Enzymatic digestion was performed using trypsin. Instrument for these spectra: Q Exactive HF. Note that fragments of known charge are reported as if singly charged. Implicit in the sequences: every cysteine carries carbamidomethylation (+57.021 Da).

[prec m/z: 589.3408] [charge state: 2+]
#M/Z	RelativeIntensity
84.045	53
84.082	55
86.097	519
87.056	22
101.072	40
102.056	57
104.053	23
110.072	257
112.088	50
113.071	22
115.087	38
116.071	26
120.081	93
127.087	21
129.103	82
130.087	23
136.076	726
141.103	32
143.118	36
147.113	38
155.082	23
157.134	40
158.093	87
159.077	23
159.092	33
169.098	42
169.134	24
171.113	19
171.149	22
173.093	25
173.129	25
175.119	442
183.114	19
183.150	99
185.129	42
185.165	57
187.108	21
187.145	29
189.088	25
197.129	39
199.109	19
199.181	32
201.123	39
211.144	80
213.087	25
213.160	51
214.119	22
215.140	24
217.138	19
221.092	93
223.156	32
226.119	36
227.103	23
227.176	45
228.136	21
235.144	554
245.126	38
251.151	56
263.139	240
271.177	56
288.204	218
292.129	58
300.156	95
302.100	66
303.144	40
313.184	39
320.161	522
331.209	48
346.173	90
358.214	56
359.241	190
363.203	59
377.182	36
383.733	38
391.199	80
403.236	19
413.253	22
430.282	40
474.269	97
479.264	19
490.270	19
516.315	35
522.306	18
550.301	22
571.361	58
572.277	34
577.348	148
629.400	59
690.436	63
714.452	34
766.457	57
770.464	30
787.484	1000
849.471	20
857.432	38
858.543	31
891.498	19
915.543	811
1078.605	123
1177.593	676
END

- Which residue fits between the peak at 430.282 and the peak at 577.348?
  gap=147.066; residue=phenylalanine (F); residue mass=147.068

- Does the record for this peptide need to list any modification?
  Nope.

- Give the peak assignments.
  175.119: y1+; 331.209: y3+; 430.282: y4+; 577.348: y5+; 690.436: y6+; 787.484: y7+; 915.543: y9+; 1078.605: y10+; 263.139: b2+; 320.161: b3+; 391.199: b4+; 158.093: y1-NH3+; 413.253: y4-NH3+; 770.464: y7-NH3+; 235.144: a2+; 363.203: a4+; 141.103: internal AP-CO; 169.098: internal AP; 183.150: internal PL-CO; 211.144: internal PL; 221.092: internal YG; 226.119: internal GAP; 292.129: internal YGA; 358.214: internal PLF; 403.236: internal FVGV; 86.097: imm. L/I; 112.088: imm. R-NH3; 120.081: imm. F; 136.076: imm. Y

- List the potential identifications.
  VYGAPLFVGVR
Reliability: 0.99

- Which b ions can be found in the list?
  b2, b3 and b4.

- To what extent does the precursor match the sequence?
  By calculation the m/z is 589.3400, which means an error of +1.3 ppm.

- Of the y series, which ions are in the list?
  y1, y3, y4, y5, y6, y7, y9 and y10.